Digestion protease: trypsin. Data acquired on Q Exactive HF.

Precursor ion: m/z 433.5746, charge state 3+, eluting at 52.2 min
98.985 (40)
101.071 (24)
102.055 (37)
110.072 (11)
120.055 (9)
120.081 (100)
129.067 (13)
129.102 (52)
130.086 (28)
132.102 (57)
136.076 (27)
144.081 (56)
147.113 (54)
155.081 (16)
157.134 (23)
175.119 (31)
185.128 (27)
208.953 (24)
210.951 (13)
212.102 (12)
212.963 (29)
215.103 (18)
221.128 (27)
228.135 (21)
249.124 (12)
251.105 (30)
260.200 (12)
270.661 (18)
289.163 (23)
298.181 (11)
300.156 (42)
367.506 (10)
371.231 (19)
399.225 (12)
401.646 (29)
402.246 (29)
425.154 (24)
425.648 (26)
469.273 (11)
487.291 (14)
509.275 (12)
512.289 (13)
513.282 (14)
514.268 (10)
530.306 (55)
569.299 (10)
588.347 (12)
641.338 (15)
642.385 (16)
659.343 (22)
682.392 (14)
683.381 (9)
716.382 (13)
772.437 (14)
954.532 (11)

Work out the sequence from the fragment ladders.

With m/z 433.5746 and charge 3+, the precursor has a neutral mass of 1297.702 Da.

The y-ion series, read from the C-terminus, with a start of 19.018 (water plus a proton):
y1 175.119: +156.101 = R
y2 289.163: +114.044 = N
y3 402.246: +113.083 = L/I
y4 530.306: +128.060 = Q
y5 659.343: +129.037 = E
y6 772.437: +113.094 = L/I
Mass difference, last y ion to MH+: 526.27 = a gap, not read here

The b series goes from the N-terminus, and its starting value is a proton (1.007):
b2 185.128: +184.121 = perhaps A + L/I (order unknown)
b3 300.156: +115.028 = D
b4 399.225: +99.069 = V

Across the two ladders, b 399.225 to the complement of y 772.437: 128.05 = Q

Result: <184.121>DVQLEQLNR, incomplete where a mass is shown. L = Leu or Ile.

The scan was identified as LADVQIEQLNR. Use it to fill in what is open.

LA weighs 184.121, for the gap of 184.121.
The whole peptide comes to 1297.699 Da, against 1297.702 measured.

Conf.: 0.99
Interpreted peaks:
* 101.071 = Q immonium
* 102.055 = E immonium
* 157.134 = a2
* 175.119 = y1
* 185.128 = b2
* 289.163 = y2
* 300.156 = b3
* 371.231 = a4
* 399.225 = b4
* 402.246 = y3
* 509.275 = b5-H2O
* 513.282 = y4-NH3
* 530.306 = y4
* 641.338 = y5-H2O
* 659.343 = y5
* 772.437 = y6